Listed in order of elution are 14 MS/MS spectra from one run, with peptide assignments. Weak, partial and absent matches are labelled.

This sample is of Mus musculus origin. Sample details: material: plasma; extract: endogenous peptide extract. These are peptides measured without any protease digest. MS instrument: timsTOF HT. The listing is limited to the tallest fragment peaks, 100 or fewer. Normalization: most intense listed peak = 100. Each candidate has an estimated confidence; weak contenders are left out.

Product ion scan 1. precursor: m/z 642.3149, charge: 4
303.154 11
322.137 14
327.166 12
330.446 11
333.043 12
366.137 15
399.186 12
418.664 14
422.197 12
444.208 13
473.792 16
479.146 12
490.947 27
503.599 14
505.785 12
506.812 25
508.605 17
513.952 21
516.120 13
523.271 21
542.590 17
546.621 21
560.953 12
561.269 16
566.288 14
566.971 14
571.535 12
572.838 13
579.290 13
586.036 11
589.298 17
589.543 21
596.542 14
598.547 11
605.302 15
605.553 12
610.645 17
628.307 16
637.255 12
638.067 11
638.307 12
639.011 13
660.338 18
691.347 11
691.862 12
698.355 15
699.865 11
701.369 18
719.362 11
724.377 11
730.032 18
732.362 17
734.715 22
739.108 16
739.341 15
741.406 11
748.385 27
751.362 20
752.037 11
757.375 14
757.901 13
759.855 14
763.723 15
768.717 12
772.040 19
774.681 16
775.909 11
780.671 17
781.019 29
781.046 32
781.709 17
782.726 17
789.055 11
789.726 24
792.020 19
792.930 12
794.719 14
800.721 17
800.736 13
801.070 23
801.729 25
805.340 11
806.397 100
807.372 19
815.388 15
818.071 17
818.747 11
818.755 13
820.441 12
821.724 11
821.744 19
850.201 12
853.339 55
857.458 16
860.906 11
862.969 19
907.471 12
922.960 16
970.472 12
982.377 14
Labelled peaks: 366.137 y3 | 418.664 y7-NH3 2+ | 444.208 b4 | 505.785 b9-H2O 2+ | 637.255 y5 | 638.067 precursor-NH3 4+ | 691.862 b12-H2O 2+ | 751.362 y19 3+ | 789.055 y20 3+ | 792.930 b14 2+ | 806.397 b21 3+ | 818.071 y21 3+ | 853.339 y7 | 857.458 b15 2+ | 982.377 y8
Best match: NSLEEAKKKKEDALEDTRDSEM (confidence 0.90)

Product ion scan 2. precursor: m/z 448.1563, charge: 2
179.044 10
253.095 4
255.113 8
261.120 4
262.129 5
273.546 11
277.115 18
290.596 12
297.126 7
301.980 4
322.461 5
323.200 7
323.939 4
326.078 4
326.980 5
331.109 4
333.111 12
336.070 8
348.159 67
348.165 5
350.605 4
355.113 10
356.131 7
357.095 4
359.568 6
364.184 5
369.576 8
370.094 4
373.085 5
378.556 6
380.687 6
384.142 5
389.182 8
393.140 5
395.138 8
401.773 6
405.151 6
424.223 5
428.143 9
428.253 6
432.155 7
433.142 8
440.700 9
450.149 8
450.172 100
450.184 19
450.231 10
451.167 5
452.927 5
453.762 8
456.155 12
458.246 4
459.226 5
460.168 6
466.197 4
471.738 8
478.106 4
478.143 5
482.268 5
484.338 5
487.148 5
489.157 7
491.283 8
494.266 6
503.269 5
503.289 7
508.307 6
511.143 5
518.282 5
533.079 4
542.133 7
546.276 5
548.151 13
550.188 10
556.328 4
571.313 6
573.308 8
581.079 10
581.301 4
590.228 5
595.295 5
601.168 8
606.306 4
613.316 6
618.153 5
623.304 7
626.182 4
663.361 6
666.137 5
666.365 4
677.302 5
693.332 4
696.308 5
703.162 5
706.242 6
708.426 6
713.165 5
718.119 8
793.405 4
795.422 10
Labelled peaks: nothing assigned
Best match: none found

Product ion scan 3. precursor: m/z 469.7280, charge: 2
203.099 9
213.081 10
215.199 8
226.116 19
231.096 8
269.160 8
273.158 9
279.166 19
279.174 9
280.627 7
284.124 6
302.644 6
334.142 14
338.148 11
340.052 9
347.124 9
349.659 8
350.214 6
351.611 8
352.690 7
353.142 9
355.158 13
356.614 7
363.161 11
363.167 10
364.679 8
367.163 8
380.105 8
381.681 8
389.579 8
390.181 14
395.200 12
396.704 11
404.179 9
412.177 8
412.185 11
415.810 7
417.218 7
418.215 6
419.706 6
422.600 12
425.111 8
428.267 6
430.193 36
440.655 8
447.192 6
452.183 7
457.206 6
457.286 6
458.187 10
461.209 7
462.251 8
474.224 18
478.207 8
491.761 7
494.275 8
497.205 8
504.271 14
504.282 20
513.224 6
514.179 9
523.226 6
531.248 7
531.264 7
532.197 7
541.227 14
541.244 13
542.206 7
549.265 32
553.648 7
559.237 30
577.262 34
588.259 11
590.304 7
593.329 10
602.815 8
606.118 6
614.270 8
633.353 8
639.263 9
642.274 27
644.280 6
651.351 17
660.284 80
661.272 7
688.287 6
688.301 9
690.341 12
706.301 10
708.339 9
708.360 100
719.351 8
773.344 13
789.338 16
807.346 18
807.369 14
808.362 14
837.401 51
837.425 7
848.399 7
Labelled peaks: 203.099 a2 | 231.096 b2 | 279.174 y2 | 334.142 internal GEF | 404.179 b7 2+ | 430.193 internal EDKG | 461.209 precursor-NH3 2+ | 474.224 b4 | 513.224 b5-H2O | 531.248 b5 | 593.329 y5 | 642.274 b6-H2O | 660.284 b6 | 690.341 y6-H2O | 708.360 y6 | 789.338 b7-H2O | 807.346 b7 | 837.401 y7
Best match: TEDKGEFL (confidence 0.98)

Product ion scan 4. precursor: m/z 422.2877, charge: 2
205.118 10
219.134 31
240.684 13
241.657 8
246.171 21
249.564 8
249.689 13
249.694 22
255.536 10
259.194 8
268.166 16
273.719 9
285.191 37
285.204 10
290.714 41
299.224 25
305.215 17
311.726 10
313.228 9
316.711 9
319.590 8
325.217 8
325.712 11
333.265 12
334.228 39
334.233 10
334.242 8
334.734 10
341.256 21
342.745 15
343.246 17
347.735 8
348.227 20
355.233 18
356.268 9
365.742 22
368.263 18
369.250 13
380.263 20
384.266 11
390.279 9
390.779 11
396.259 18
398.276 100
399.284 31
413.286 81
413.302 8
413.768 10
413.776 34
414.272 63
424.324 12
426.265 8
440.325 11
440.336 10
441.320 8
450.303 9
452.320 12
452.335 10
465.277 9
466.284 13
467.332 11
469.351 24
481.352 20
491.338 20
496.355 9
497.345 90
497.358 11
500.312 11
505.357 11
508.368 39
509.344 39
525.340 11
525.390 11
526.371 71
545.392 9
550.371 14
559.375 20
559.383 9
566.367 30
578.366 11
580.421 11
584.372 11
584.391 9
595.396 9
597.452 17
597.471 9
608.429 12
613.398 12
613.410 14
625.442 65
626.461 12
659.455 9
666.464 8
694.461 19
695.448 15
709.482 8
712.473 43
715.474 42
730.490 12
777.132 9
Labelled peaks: 219.134 y2 | 268.166 b3-NH3 | 285.191 b3 | 313.228 b6 2+ | 341.256 internal VKL | 347.735 b7-H2O 2+ | 348.227 b7-NH3 2+ | 396.259 b4-NH3 | 398.276 internal GVKL | 413.286 b4 | 413.776 precursor-NH3 2+ | 440.325 internal VKLV | 508.368 b5-H2O | 509.344 b5-NH3 | 526.371 b5 | 559.383 y5 | 625.442 b6 | 694.461 b7-H2O | 695.448 b7-NH3 | 712.473 b7 | 715.474 y7
Best match: KGVKLVSI (confidence 0.85)

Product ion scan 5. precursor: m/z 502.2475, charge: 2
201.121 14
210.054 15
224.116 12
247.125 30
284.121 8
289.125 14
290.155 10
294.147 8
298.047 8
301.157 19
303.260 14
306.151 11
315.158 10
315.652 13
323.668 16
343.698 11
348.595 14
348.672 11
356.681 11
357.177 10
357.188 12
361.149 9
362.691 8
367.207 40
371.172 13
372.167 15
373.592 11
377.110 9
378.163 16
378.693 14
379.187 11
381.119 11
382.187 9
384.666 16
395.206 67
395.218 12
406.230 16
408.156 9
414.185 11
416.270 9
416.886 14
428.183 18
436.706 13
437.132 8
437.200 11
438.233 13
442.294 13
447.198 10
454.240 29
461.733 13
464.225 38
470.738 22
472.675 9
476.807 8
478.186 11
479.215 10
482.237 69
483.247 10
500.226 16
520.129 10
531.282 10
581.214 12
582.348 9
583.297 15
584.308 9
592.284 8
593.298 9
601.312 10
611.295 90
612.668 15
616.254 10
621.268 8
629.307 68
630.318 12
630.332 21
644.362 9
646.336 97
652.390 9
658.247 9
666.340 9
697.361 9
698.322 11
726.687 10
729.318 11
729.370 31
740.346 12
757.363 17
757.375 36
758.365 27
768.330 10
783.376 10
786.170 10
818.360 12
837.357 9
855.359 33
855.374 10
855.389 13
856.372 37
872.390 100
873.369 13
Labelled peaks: 247.125 y2 | 306.151 b6-H2O 2+ | 315.158 b6 2+ | 357.177 y3-H2O | 372.167 internal HSF | 379.187 b7 2+ | 395.206 b4 | 428.183 b8-NH3 2+ | 436.706 b8 2+ | 454.240 a5 | 464.225 b5-H2O | 482.237 b5 | 500.226 internal HSFQ | 601.312 a6 | 611.295 b6-H2O | 629.307 b6 | 729.318 y6-NH3 | 729.370 a7 | 740.346 b7-NH3 | 757.363 b7 | 855.359 b8-NH3 | 872.390 b8
Best match: SGIHSFQDL (confidence 0.75)

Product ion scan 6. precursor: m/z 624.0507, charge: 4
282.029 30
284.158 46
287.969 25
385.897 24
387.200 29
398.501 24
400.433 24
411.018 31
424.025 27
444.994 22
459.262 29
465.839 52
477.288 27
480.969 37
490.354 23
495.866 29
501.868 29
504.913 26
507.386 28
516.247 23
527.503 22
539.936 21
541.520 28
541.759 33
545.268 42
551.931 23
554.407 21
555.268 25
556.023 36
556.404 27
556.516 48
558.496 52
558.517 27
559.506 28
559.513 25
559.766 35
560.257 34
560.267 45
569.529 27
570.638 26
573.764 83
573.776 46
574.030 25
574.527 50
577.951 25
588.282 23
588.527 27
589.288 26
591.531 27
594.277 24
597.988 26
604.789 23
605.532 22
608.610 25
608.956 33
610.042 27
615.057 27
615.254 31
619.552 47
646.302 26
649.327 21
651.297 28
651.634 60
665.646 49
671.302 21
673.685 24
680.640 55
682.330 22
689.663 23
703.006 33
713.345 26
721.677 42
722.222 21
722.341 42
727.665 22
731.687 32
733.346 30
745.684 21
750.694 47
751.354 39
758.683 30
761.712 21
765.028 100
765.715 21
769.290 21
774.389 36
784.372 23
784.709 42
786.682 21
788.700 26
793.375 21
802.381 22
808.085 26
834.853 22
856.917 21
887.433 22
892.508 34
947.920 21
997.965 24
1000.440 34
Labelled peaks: 284.158 y3 | 560.267 y20 4+ | 619.552 precursor-H2O 4+ | 784.372 b8-H2O | 802.381 b8
Best match: PGTTQICTQTDPFQQTFIVCPPA (confidence 0.60)

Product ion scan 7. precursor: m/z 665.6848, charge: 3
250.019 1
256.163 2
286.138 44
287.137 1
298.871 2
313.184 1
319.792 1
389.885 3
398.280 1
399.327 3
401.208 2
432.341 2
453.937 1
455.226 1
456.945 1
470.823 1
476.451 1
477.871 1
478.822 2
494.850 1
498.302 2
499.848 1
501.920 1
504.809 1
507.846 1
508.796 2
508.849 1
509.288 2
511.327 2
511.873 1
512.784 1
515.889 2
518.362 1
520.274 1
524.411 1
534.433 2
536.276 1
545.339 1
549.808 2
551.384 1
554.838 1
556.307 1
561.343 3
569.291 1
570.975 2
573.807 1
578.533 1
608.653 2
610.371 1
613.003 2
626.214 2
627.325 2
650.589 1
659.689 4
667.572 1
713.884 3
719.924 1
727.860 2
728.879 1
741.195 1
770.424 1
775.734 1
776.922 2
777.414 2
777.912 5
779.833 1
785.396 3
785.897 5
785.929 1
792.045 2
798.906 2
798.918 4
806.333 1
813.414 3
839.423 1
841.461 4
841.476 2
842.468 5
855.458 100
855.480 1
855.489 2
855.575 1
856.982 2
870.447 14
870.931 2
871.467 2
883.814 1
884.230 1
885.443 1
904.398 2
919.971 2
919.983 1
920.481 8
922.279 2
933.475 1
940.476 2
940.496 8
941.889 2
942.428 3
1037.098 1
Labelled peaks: nothing assigned
Best match: not identified

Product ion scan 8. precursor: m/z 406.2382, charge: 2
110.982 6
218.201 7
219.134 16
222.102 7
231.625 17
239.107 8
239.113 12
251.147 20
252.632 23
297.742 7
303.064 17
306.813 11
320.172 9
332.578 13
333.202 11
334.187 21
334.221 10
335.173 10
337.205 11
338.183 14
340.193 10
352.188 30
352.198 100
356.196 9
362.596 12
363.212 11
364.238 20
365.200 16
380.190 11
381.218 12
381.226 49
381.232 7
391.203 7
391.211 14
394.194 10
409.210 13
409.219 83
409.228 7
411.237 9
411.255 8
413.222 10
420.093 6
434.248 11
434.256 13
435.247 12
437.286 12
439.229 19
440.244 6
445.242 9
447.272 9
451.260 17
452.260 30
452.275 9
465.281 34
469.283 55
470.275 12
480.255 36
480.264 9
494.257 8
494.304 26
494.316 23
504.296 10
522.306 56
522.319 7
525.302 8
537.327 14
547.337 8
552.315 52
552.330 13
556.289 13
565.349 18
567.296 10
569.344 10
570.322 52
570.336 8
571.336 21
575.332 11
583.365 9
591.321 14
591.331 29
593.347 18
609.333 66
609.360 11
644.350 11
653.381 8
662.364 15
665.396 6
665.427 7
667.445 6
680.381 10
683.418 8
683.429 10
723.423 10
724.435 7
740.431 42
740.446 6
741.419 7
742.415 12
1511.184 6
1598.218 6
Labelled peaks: 219.134 y2 | 231.625 b5-H2O 2+ | 320.172 internal HLS-H2O | 333.202 y6-H2O 2+ | 334.187 internal LTH-H2O | 338.183 internal HLS | 352.198 internal LTH | 439.229 internal THLS | 451.260 y4-H2O | 469.283 y4 | 480.255 b5 | 552.315 y5-H2O | 565.349 a6 | 570.322 y5 | 575.332 b6-H2O | 593.347 b6 | 662.364 b7-H2O | 665.396 y6-H2O | 680.381 b7 | 683.418 y6 | 740.431 y7
Best match: AGLTHLSL (confidence 0.99)

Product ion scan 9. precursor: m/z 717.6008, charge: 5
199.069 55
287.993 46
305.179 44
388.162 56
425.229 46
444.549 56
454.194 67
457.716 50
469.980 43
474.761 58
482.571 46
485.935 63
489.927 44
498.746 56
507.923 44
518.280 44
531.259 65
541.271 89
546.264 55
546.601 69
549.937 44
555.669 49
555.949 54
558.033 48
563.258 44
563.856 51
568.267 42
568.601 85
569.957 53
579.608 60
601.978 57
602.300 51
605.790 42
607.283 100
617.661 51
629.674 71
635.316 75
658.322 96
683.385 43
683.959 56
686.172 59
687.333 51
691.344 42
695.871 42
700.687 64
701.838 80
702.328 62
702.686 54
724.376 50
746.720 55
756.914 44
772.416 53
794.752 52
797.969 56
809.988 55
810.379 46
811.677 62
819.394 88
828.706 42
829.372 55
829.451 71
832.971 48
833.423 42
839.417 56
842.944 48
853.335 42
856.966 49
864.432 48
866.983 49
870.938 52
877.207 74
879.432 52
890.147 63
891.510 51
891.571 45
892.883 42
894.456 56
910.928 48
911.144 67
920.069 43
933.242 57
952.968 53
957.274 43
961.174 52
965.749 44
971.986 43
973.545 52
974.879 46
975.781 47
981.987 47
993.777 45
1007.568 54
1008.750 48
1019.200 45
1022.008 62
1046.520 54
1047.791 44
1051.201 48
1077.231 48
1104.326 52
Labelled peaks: nothing assigned
Best match: unidentified

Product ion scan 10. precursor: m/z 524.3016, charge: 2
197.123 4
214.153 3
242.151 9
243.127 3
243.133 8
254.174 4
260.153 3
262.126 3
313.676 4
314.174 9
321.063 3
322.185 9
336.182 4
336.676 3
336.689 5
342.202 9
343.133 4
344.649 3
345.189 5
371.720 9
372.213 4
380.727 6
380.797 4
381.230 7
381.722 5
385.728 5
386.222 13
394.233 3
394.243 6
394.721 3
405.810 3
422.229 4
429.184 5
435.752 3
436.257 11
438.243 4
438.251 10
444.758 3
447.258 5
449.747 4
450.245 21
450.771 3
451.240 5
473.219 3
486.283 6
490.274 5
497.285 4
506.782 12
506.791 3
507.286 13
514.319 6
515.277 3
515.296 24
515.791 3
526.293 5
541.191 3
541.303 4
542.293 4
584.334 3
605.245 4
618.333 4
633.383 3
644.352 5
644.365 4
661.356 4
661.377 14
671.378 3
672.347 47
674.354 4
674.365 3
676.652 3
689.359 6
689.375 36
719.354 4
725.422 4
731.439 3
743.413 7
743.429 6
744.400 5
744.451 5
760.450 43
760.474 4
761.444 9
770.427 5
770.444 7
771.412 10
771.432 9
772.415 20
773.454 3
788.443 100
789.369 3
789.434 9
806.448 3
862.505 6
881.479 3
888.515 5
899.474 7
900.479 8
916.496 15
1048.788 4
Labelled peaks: 242.151 y2-H2O | 243.133 y2-NH3 | 336.182 b6-H2O 2+ | 336.676 b6-NH3 2+ | 342.202 y3-NH3 | 345.189 b6 2+ | 394.721 b7 2+ | 438.243 b4-NH3 | 449.747 b8-H2O 2+ | 450.245 b8-NH3 2+ | 490.274 internal RSFV | 515.296 precursor-H2O 2+ | 515.791 precursor-NH3 2+ | 661.377 a6 | 672.347 b6-NH3 | 689.375 b6 | 770.427 b7-H2O | 771.412 b7-NH3 | 788.443 b7 | 862.505 y7 | 899.474 b8-NH3 | 900.479 b8-NH3 iso1 | 916.496 b8
Best match: QGIRSFVQL (confidence 0.80)

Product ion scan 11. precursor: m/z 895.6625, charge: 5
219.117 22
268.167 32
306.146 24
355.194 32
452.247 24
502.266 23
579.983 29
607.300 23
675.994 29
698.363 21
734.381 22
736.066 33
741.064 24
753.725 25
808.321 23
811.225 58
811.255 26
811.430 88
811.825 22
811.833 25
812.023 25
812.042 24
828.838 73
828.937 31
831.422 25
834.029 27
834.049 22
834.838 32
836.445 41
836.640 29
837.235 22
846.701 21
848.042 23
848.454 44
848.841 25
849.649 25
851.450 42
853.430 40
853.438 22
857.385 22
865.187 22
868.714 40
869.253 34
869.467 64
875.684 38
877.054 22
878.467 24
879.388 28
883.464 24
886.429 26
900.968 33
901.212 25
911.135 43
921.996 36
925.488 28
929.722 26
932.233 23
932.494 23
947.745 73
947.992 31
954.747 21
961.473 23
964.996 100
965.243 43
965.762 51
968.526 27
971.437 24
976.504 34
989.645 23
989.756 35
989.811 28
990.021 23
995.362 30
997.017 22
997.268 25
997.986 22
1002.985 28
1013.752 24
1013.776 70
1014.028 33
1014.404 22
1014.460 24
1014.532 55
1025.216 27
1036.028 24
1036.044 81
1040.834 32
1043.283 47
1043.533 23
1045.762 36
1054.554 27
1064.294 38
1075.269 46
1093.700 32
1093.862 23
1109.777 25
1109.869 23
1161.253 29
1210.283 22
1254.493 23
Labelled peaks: nothing assigned
Best match: unknown

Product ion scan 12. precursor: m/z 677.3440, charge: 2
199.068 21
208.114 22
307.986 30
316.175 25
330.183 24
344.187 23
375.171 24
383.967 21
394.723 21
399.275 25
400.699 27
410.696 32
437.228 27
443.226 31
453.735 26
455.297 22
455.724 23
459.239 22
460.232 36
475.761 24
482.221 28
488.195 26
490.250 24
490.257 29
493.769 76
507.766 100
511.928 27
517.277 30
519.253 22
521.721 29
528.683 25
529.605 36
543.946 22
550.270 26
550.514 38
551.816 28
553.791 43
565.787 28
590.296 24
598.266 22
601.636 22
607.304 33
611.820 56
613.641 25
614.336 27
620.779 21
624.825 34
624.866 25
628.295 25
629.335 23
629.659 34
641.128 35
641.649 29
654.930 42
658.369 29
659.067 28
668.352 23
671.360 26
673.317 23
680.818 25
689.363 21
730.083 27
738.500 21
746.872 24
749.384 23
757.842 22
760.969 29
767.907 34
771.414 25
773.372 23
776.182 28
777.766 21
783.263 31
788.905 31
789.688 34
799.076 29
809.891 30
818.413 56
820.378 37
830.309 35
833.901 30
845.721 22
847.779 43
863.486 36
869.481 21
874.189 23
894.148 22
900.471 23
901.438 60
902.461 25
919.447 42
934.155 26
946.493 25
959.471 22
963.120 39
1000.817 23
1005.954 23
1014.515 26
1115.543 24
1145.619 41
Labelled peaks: 344.187 a3 | 400.699 b7-H2O 2+ | 460.232 b8 2+ | 507.766 b9-H2O 2+ | 519.253 b4 | 590.296 b5 | 624.825 b11 2+ | 671.360 b6-H2O | 689.363 b6 | 818.413 b7 | 901.438 b8-H2O | 919.447 b8 | 1014.515 b9-H2O | 1145.619 b10
Best match: ENKFAVETLICS (confidence 0.80)

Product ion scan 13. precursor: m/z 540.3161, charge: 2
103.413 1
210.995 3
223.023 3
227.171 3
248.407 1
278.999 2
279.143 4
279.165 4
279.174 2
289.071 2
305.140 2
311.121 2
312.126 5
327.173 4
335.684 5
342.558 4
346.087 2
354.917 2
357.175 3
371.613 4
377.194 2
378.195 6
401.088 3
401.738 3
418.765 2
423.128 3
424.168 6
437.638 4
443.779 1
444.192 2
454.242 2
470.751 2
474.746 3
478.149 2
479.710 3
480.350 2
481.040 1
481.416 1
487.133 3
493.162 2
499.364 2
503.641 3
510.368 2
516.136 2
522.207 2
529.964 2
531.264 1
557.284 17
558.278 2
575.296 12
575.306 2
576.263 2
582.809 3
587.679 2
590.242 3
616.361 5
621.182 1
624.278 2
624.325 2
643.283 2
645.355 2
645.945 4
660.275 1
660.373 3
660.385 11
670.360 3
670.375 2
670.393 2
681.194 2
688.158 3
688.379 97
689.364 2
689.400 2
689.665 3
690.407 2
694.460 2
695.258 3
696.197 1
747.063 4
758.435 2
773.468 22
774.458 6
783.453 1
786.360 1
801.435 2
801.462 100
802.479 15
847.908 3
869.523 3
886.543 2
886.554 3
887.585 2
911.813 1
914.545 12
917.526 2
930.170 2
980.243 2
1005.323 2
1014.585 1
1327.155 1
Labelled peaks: 279.143 b5-H2O 2+ | 279.174 y2 | 335.684 b6-H2O 2+ | 377.194 b3 | 557.284 b5-H2O | 575.296 b5 | 660.385 a6 | 688.379 b6 | 773.468 a7 | 783.453 b7-H2O | 801.462 b7 | 886.554 a8 | 914.545 b8
Best match: RGYPTLLLF (confidence 0.90)

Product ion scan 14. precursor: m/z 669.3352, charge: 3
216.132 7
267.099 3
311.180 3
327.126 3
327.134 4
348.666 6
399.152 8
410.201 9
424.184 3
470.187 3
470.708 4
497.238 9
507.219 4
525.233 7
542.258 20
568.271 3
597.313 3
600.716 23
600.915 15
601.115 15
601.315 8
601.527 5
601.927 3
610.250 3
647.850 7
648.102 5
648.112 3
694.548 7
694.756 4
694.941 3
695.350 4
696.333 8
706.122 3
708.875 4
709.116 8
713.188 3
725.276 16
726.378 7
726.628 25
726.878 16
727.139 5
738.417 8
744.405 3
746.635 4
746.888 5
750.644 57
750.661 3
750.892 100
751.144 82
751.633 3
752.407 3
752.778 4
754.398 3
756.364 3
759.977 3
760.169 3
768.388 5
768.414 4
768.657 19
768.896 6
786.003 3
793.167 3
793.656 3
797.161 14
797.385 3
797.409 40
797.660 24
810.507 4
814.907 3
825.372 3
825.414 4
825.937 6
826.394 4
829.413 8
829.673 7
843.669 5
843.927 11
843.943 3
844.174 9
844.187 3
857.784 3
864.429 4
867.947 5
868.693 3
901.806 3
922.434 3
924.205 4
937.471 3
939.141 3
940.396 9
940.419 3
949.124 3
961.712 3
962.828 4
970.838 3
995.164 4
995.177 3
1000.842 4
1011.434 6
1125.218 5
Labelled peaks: nothing assigned
Best match: unassigned